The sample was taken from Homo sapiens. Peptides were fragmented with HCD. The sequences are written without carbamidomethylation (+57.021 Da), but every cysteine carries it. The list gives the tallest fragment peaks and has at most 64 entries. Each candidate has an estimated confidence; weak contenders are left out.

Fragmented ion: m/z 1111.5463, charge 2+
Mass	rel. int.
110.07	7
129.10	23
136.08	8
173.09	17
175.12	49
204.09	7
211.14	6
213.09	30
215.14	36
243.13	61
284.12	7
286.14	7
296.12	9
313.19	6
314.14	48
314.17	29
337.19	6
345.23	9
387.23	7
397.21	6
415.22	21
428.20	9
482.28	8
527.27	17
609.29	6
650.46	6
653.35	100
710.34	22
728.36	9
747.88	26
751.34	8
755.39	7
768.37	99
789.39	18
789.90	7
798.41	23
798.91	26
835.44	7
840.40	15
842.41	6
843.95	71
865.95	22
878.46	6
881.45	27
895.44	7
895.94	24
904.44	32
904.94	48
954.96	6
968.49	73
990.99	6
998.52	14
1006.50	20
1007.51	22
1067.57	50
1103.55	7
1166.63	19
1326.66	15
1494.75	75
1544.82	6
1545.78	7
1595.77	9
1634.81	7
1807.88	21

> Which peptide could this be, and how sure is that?
1. LEATPDTPACVVSLN[Deamidated]GNHAVR | 0.99

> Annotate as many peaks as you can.
y1 175.12
y3 345.23
y4 482.28
y6 653.35
y7 768.37
y8 881.45
y9 968.49
y10 1067.57
y11 1166.63
y12 1326.66
y14 1494.75
y14^2 747.88
y15 1595.77
y15^2 798.41
y17 1807.88
y17^2 904.44
y18^2 954.96
b2 243.13
b3 314.17
b4 415.22
b7 728.36
y7-NH3 751.34
y15-H2O^2 789.39
y15-NH3^2 789.90
y17-H2O^2 895.44
y17-NH3^2 895.94
b4-H2O 397.21
b6-H2O 609.29
b7-H2O 710.34
a2 215.14
a4 387.23
internal AT 173.09
internal PD 213.09
internal LN[Deamidated]G 286.14
internal TPD-H2O 296.12
internal TPD 314.14
internal PACV 428.20
internal PACVV 527.27
H immonium 110.07
y15^2 M+1 798.91
y17^2 M+1 904.94

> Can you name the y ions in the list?
y1, y3, y4, y6, y7, y8, y9, y10, y11, y12, y14, y15, y17 and y18.

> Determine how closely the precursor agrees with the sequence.
We calculate m/z 1111.5471, so the error is -0.8 ppm.

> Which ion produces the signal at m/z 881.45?
Assignment for m/z 881.45: y8, i.e. the last 8 residues (LNGNHAVR), charge 1+.

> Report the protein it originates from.
ATP-dependent 6-phosphofructokinase, platelet type (PFKP, Q01813), residues 334 to 354.